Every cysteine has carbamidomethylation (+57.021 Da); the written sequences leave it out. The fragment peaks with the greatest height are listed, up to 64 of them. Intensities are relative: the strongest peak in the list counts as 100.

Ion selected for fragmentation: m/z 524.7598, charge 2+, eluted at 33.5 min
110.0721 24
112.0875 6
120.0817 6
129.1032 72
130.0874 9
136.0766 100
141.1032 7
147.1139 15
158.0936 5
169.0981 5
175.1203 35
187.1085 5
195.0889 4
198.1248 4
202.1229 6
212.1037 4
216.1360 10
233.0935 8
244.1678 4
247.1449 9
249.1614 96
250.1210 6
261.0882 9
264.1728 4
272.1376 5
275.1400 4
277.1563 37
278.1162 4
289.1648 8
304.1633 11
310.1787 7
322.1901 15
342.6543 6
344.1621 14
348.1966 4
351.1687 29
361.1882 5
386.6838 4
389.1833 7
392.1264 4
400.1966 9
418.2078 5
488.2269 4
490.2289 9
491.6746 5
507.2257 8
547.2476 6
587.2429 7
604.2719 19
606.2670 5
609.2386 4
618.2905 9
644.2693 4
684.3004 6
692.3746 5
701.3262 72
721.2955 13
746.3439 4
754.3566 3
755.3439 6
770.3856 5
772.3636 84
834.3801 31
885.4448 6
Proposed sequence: YIAPNGEER (99%)
Chemical formula: C45H69N13O16
Cleavages seen: 7 of 8
Neutral mass: 1047.505 Da
Identified fragments:
mz,ion
136.0766,imm Y
249.1614,a2
772.3636,y7
701.3262,y6
277.1563,b2
175.1203,y1
351.1687,y6²⁺
604.2719,y5
304.1633,y2
490.2289,y4
587.2429,y5-NH3
141.1032,internal-AP-CO
342.6543,y6-NH3²⁺
885.4448,y8
112.0875,imm R-NH3
755.3439,y7-NH3
684.3004,y6-NH3
158.0936,y1-NH3
169.0981,internal-AP
386.6838,y7²⁺
212.1037,internal-PN
348.1966,b3
754.3566,y7-H2O

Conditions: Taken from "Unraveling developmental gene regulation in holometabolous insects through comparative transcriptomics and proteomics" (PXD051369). The sample was obtained from Bombyx mori. Experimental condition: material: whole animal; time: egg, freshly laid (white); stage: egg. Enzyme used for proteolysis: trypsin. Fragmentation was carried out by HCD, with Orbitrap Exploris 480 as the instrument.